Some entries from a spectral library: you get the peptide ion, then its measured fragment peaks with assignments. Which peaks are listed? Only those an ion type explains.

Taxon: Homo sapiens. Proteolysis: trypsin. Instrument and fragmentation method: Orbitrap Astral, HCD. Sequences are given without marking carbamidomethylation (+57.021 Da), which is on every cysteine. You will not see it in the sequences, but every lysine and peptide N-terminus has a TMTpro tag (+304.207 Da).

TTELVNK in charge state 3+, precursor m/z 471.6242
> (565.361;100) "y2"
> (636.353;90) "b3"
> (749.437;64) "b4"
> (451.320;36) "y1"
> (305.214;22) "tag ion"
> (548.334;19) "y2-NH3"
> (664.432;15) "y3"
> (507.308;13) "b2"
> (489.298;9) "b2-H2O"
> (608.362;8) "a3"
> (618.342;8) "b3-H2O"
> (848.506;8) "b5"
> (406.262;6) "b1"
> (647.403;6) "y3-NH3"
ID confidence: confident